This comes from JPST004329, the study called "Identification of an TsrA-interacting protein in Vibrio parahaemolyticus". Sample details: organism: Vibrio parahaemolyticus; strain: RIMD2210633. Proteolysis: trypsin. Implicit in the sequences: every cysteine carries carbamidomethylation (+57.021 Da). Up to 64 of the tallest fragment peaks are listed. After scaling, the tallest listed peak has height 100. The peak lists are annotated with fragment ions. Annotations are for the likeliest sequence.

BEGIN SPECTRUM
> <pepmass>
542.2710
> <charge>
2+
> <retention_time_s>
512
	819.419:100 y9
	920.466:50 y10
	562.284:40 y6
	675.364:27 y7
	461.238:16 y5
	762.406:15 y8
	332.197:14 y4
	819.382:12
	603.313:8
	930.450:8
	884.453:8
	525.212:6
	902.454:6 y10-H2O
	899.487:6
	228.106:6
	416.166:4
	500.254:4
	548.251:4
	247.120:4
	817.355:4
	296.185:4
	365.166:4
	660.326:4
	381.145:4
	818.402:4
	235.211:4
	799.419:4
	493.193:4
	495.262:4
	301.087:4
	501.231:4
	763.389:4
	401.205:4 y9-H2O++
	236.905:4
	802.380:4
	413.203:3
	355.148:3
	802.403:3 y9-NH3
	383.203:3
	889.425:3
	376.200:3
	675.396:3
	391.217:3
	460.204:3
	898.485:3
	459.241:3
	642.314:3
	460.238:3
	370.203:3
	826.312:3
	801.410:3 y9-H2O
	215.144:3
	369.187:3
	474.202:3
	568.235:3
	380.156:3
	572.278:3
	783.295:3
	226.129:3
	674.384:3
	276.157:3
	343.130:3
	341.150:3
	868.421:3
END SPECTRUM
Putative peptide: YTGSITEAGGK, very strong, 99%
PTMs: none
Share of listed intensity explained: 57%
Bonds covered: 7 of 10
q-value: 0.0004